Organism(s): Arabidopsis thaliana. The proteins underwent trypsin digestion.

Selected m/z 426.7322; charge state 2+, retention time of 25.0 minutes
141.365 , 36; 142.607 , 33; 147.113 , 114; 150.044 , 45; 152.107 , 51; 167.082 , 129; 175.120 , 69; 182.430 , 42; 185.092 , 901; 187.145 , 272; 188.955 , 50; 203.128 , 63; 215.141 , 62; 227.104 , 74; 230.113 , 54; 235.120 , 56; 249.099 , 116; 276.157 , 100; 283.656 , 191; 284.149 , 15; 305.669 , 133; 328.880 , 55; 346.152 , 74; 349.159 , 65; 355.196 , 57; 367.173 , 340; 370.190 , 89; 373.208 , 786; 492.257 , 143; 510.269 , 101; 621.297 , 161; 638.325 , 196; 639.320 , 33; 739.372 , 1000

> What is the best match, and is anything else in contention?
1. LTQHPEK: 99%

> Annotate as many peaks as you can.
147.11	y1
187.15	a2
215.14	b2
227.10	int PE
230.11	int TQ
235.12	int HP
276.16	y2
349.16	int TQH-H2O
355.20	y3-H2O
367.17	int TQH
370.19	y6++
373.21	y3
492.26	y4-H2O
510.27	y4
621.30	y5-NH3
638.33	y5
739.37	y6

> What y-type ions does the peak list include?
y1, y2, y3, y4, y5 and y6.

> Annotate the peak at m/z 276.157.
You are looking at y2 at m/z 276.157, which corresponds to the last 2 residues (EK), charge 1+.

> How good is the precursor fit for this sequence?
By calculation the m/z is 426.7323, which means an error of -0.3 ppm.